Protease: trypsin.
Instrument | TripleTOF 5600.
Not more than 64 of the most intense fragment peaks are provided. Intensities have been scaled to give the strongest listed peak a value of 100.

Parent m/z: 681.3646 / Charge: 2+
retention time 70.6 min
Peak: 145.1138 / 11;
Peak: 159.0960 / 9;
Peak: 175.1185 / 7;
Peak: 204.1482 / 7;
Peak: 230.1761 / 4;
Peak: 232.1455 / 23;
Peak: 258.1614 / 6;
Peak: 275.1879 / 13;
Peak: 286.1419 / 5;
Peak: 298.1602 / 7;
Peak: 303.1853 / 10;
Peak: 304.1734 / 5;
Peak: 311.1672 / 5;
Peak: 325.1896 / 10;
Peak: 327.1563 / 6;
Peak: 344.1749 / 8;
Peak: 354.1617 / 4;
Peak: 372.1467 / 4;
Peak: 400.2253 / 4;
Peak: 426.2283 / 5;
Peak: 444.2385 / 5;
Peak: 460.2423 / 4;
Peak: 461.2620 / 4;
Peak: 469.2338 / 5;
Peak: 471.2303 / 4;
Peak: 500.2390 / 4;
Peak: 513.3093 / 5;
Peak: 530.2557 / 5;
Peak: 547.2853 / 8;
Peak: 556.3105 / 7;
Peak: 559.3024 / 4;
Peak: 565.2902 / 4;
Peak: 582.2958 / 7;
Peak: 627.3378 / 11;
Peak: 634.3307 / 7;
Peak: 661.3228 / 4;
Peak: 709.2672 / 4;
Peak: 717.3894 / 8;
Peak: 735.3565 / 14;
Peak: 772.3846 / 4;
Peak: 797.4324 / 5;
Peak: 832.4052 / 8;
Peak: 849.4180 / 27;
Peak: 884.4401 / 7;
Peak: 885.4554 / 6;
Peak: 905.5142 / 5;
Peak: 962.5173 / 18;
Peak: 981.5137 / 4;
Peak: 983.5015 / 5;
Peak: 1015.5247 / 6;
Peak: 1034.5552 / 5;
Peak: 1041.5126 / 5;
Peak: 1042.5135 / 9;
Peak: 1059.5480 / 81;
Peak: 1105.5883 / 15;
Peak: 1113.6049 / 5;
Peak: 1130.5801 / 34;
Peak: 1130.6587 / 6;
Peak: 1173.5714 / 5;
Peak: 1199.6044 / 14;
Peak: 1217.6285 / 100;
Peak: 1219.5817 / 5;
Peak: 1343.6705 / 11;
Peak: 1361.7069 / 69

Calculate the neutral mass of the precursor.
Result 1360.715 Da; calc: (m/z − 1.00728) × 2.

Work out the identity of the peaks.
175.1185 is y(1) | 634.3307 is y(5) | 849.4180 is y(7) | 962.5173 is y(8) | 1059.5480 is y(9) | 1130.5801 is y(10) | 232.1455 is b(1) | 400.2253 is b(3) | 513.3093 is b(4) | 344.1749 is y(2)-NH3 | 832.4052 is y(7)-NH3 | 1042.5135 is y(9)-NH3 | 797.4324 is b(7)-H2O | 885.4554 is b(8)-NH3 | 204.1482 is a(1) | 275.1879 is a(2)

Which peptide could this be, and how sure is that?
[+144.1021]-SAPLNTSSVWR
Confidence in the match: 99%

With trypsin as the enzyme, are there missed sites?
Zero missed sites.

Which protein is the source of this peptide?
Glucose-6-phosphate isomerase (pgi, B7J9B5), residues 2 to 12.

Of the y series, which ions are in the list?
y1, y5, y7, y8, y9 and y10.

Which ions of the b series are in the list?
b1, b3 and b4.